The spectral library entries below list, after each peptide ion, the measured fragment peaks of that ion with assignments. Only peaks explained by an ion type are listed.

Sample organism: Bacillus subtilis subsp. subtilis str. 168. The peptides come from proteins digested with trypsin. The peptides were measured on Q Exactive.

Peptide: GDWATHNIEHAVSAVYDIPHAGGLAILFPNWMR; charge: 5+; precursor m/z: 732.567
110.072 : 4 (immonium H)
120.081 : 56 (immonium F)
159.091 : 5 (immonium W)
175.119 : 5 (y1)
212.103 : 4 (PN internal)
306.159 : 2 (y2)
398.182 : 2 (PNW internal)
492.239 : 5 (y3)
533.282 : 3 (PHAGGL internal)
589.257 : 2 (y4-17)
606.281 : 7 (y4)
686.309 : 6 (y5-17)
703.335 : 100 (y5)
850.403 : 33 (y6)
861.757 : 10 (b25(3+))
963.487 : 8 (y7)
1024.456 : 3 (b9)
1133.512 : 2 (a10)
1161.509 : 12 (b10)
1204.550 : 4 (a11)
1232.545 : 22 (b11)
1303.620 : 3 (a12)
1331.615 : 18 (b12)
1400.640 : 7 (b13-18)
1418.649 : 8 (b13)
1471.674 : 15 (b14-18)
1489.683 : 10 (b14)
1588.753 : 15 (b15)
1866.846 : 9 (b17)
1979.932 : 6 (b18)
2399.120 : 10 (b23)
2484.211 : 6 (a24)
2512.206 : 22 (b24)
2583.242 : 53 (b25)
2696.333 : 7 (b26)
Confidence: 99%

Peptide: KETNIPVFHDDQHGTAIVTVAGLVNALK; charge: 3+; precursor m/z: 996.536
110.072 : 39 (immonium H)
120.081 : 17 (immonium F)
129.102 : 95 (y1-18)
130.087 : 24 (y1-17)
147.113 : 45 (y1)
200.141 : 11 (NI-28 internal)
216.098 : 21 (TN internal)
228.134 : 15 (NI internal)
240.134 : 30 (b2-18)
258.146 : 19 (b2)
260.198 : 24 (y2)
329.182 : 24 (TNI internal)
445.276 : 33 (y4)
456.208 : 30 (b4-17)
473.232 : 11 (b4)
544.347 : 22 (y5)
558.325 : 48 (a5)
568.307 : 11 (b5-18)
569.290 : 41 (b5-17)
586.323 : 100 (b5)
714.449 : 22 (y7)
782.439 : 11 (b7)
785.492 : 48 (y8)
884.559 : 21 (y9)
952.463 : 12 (b17(2+))
985.602 : 52 (y10)
1084.664 : 40 (y11)
1197.738 : 12 (y12)
1201.657 : 83 (y23(2+))
Confidence: 99%